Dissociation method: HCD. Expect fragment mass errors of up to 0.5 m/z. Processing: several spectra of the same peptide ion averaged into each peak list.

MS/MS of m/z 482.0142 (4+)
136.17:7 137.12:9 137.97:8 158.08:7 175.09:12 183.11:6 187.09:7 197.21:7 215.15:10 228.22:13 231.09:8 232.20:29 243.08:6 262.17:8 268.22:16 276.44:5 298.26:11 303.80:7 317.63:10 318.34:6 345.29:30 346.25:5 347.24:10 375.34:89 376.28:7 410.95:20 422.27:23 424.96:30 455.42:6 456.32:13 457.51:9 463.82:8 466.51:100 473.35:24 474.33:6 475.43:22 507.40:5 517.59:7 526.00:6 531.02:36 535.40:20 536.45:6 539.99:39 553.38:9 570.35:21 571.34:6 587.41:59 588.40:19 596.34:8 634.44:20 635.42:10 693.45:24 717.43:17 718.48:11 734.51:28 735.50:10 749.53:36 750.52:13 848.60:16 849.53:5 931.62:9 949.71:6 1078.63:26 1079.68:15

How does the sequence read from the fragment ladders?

From precursor m/z 482.0142 and charge 4+, the neutral mass comes to 1924.028 Da.

y fragments, read from the C-terminus, starting with one water and one proton (19.018):
y1 175.09: +156.07 = R
y2 232.20: +57.11 = G
y3 345.29: +113.09 = L/I
y4 473.35: +128.06 = K/Q
y5 587.41: +114.06 = N
y6 734.51: +147.10 = F
Remainder from the last y ion to MH+: 1190.52 = unidentified residues

Reading from the N-terminal end, the b series starts at a proton (1.007):
b? 422.27: +421.26 = unidentified residues
b? 535.40: +113.13 = L/I
b? 634.44: +99.04 = V
b? 749.53: +115.09 = D
b? 848.60: +99.07 = V
b? 949.71: +101.11 = T
b? 1078.63: +128.92 = E

Between the cleavages of b 1078.63 and y 734.51, by the precursor mass: 112.90 = L/I

Result: <421.26>LVDVTELFN(K/Q)LGR, incomplete where a mass is shown. Each L may be isoleucine.

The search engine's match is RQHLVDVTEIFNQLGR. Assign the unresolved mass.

Gap 421.26 -> RQH (421.219)
Peptide mass: 1924.028 Da (calculated).

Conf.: confident, 99%
Peaks accounted for: 175.09 [y1], 232.20 [y2], 345.29 [y3], 473.35 [y4], 587.41 [y5], 734.51 [y6], 422.27 [b3], 535.40 [b4], 634.44 [b5], 749.53 [b6], 375.34 [b6++], 848.60 [b7], 424.96 [b7++], 949.71 [b8], 475.43 [b8++], 1078.63 [b9], 539.99 [b9++], 596.34 [b10++], 158.08 [y1-NH3], 215.15 [y2-NH3], 455.42 [y4-H2O], 456.32 [y4-NH3], 570.35 [y5-NH3], 717.43 [y6-NH3], 931.62 [b8-H2O], 466.51 [b8-H2O++], 507.40 [a4], 268.22 [b2-NH3 or b4++], 317.63 [b8+++ or b5++], 531.02 [b9-H2O++ or y9-NH3++], 474.33 [y4 M+1], 536.45 [b4 M+1], 571.34 [y5-NH3 M+1], 588.40 [y5 M+1], 635.42 [b5 M+1], 735.50 [y6 M+1], 750.52 [b6 M+1], 849.53 [b7 M+1], 1079.68 [b9 M+1]